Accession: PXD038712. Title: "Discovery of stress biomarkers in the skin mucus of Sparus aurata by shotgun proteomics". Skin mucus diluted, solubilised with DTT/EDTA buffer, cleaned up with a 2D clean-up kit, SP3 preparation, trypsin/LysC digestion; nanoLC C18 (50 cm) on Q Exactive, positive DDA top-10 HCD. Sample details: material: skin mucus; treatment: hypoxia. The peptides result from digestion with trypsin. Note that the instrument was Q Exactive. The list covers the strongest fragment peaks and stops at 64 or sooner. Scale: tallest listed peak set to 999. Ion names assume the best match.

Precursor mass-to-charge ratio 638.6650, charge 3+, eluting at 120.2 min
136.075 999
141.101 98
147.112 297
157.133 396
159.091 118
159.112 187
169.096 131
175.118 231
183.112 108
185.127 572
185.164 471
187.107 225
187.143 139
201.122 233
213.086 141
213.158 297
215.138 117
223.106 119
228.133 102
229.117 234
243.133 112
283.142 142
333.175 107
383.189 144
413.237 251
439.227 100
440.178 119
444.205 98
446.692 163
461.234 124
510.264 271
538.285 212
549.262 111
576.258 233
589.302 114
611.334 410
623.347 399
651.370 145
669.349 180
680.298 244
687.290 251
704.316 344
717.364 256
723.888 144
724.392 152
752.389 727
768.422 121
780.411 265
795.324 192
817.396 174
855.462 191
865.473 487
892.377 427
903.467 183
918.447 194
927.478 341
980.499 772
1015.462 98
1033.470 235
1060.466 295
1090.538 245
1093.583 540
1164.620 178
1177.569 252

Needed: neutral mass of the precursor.
Mass (neutral) 1912.973 Da, computed as (m/z − 1.00728) × 3.

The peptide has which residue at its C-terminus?
K, lysine.

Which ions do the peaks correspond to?
147.112 y1 +K, 333.175 y3 +GE, 461.234 y4 +Q, 576.258 y5 +D, 704.316 y6 +Q, 817.396 y7 +L, 918.447 y8 +T, 1033.470 y9 +D, 213.158 b2 +LV, 669.349 b7, 768.422 b8 +V, 444.205 y4-NH3, 687.290 y6-NH3, 1015.462 y9-H2O, 185.164 a2

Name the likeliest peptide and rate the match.
LVLNGGDVLDTLQDQGEK
Chance of being right: 0.99
Likely co-fragmented peptide: LALDLEIATYR [z=2] - 175.118 y1, 185.127 b2, 413.237 b4, 439.227 y3, 510.264 y4, 623.347 y5, 752.389 y6, 865.473 y7, 980.499 y8, 1093.583 y9, 1164.620 y10